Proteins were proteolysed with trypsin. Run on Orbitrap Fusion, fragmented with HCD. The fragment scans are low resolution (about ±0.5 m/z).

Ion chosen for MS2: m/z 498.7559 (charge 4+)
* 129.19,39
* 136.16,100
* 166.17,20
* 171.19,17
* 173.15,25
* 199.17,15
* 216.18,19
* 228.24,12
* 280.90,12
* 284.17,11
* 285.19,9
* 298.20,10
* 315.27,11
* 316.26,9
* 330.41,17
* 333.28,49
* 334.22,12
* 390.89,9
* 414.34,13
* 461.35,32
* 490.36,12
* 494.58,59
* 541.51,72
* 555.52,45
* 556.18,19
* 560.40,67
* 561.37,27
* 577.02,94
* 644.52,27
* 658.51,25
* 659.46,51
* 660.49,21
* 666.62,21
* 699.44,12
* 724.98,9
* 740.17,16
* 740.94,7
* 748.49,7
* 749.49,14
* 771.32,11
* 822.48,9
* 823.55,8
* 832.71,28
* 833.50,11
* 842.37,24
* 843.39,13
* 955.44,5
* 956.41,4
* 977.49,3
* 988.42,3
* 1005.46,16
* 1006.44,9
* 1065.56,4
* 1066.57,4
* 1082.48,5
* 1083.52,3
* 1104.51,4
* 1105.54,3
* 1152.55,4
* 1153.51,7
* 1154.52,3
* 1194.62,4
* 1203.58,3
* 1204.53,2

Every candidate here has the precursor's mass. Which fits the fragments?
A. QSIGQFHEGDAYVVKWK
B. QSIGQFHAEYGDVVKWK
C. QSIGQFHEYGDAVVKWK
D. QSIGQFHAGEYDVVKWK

Which one? A, QSIGQFHEGDAYVVKWK.

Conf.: secure
Marked peaks:
- 129.19: y1-H2O
- 136.16: immonium Y
- 199.17: b2-NH3
- 216.18: b2
- 280.90: y4++
- 315.27: y2-H2O
- 330.41: y5++
- 333.28: y2
- 461.35: y3
- 494.58: p-H2O++++
- 541.51: b10-H2O++
- 555.52: y14+++
- 560.40: y4
- 561.37: y4 M+1
- 577.02: b11-H2O++
- 658.51: b12-H2O++
- 659.46: y5
- 660.49: y5 M+1
- 666.62: y11++
- 740.17: y12++
- 822.48: y6
- 832.71: y14++
- 1065.56: y9
- 1082.48: b10-NH3
- 1083.52: b10-NH3 M+1
- 1152.55: b11-H2O
- 1153.51: b11-NH3
- 1154.52: b11-NH3 M+1
- 1194.62: y10